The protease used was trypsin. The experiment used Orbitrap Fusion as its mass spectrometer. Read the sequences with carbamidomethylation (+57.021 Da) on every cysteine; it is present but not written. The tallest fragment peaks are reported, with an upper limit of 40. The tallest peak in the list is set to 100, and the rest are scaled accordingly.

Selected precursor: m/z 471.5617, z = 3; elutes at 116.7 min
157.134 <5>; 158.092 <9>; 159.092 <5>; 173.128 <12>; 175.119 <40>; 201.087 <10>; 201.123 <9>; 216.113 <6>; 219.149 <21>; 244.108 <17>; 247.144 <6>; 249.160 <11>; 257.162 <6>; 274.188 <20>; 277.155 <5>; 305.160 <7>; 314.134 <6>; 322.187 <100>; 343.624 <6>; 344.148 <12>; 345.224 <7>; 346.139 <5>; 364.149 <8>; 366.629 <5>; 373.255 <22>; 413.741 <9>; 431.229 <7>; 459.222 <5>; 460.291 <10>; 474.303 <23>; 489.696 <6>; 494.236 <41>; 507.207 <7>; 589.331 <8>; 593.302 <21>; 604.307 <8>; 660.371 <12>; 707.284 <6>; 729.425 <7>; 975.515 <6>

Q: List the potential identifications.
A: EAYIDDLVGDFR
Probability correct: 99%
Also possible: none close

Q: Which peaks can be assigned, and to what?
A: 158.09 (y1-NH3), 175.12 (y1), 201.09 (b2), 249.16 (internal-YI-CO), 277.16 (internal-YI), 305.16 (y2-NH3), 322.19 (y2), 344.15 (internal-IDD), 346.14 (b3-H2O), 364.15 (b3), 459.22 (b4-H2O), 494.24 (y4), 507.21 (internal-YIDD), 593.30 (y5), 707.28 (b6)

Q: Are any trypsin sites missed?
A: Zero missed sites.

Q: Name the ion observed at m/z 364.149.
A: m/z 364.149, ion b3, the first 3 residues (EAY), charge 1+.

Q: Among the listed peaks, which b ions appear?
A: b2, b3 and b6.

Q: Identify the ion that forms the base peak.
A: The ion y2 gives the peak at m/z 322.187; it corresponds to the last 2 residues (FR), charge 1+.